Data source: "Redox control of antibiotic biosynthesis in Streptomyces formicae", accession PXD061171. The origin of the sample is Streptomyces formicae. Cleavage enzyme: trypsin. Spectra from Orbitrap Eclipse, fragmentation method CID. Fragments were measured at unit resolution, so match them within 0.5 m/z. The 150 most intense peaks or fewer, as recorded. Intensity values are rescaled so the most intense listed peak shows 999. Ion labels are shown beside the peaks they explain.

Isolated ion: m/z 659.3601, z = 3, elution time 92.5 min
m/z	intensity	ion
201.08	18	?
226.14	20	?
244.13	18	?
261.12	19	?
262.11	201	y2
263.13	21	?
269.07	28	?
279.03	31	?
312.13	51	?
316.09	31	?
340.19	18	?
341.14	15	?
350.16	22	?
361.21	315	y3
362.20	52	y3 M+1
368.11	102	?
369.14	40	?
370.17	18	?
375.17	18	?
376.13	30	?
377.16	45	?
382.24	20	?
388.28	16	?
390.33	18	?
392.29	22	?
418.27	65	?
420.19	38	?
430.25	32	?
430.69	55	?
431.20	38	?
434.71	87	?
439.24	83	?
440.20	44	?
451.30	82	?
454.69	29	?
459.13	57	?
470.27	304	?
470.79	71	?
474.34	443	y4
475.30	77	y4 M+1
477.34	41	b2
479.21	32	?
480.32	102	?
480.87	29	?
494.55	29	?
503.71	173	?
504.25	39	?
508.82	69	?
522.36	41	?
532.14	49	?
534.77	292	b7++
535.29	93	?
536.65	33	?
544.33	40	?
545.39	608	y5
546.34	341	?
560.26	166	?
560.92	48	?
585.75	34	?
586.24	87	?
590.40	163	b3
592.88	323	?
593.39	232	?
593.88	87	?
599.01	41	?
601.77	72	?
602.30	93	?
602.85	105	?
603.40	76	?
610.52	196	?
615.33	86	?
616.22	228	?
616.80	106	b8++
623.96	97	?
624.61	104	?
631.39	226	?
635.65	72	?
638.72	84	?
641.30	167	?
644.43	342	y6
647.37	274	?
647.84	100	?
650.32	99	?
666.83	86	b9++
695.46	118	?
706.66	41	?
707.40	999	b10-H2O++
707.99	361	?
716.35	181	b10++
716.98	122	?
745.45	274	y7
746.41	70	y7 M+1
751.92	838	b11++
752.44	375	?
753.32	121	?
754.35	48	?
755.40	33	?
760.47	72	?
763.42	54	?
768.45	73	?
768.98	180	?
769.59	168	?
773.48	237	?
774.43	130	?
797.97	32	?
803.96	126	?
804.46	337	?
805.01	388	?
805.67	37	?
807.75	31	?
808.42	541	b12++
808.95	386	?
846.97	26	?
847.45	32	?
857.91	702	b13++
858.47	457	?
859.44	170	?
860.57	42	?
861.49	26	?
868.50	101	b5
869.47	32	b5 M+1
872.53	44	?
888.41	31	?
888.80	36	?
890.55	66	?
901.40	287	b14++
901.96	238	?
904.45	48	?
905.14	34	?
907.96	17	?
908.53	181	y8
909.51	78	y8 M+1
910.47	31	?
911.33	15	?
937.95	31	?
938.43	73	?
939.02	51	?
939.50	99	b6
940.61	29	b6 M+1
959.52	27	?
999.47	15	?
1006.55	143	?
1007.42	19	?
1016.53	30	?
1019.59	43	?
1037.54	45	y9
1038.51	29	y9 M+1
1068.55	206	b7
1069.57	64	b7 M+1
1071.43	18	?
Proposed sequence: (tmtpro)-TALYDAEYTVALVSR - 0.99
PTMs: a TMTpro tag on the N-terminus | Molecular formula: C83[13C]7H143N19[15N]2O28 | Calculated monoisotopic mass: 1975.0587 Da | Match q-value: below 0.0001 | Taxon: Streptomyces formicae